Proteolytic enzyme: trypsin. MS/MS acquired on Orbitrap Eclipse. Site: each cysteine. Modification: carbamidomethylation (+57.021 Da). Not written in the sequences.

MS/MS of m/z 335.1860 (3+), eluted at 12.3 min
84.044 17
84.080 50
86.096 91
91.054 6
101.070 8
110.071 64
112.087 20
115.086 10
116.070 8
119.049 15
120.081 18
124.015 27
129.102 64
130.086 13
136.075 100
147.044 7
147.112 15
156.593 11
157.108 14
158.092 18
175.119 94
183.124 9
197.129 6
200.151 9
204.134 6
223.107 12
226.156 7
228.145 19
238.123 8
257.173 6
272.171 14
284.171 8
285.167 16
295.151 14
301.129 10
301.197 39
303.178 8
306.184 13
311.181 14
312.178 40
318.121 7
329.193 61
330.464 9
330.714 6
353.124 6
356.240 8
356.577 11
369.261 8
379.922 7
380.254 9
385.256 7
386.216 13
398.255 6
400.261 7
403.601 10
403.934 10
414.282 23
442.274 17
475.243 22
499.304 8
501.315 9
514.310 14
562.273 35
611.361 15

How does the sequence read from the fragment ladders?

Since the precursor at m/z 335.1860 has charge 3+, its neutral mass is 1002.536 Da.

From a start of water plus a proton (19.018), the y ions read from the C-terminal end:
y1 175.119: +156.101 = R
y2 312.178: +137.059 = H
y3 475.243: +163.065 = Y
y4 562.273: +87.030 = S
Step from the final y ion to the whole peptide (MH+): 441.27 = a gap (residues unknown)

b ions read from the N-terminal end; the starting point is a proton (1.007):
b2 228.145: +227.138 = a gap, perhaps A + R, or L/I + N, or Q + V
b3 329.193: +101.048 = T
b4 442.274: +113.081 = L/I

Reading, N- to C-terminus: <227.138>TLSYHR (unresolved stretches are given as masses). L stands for leucine or isoleucine, which have the same mass.

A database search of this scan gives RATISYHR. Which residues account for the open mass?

227.138 Da is RA, whose residues add up to 227.138.
Calculated mass 1002.536 Da; observed 1002.536 Da.

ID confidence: 0.99
What each peak is: 136.075 -> imm. Y | 175.119 -> y1 | 86.096 -> imm. L/I | 110.071 -> imm. H | 329.193 -> b3 | 312.178 -> y2 | 301.197 -> a3 | 562.273 -> y4 | 414.282 -> a4 | 475.243 -> y3 | 112.087 -> imm. R-NH3 | 228.145 -> b2 | 158.092 -> y1-NH3 | 442.274 -> b4 | 157.108 -> y1-H2O | 295.151 -> y2-NH3 | 311.181 -> b3-H2O | 156.593 -> y2^2+ | 301.129 -> YH internal | 200.151 -> a2 | 238.123 -> y3^2+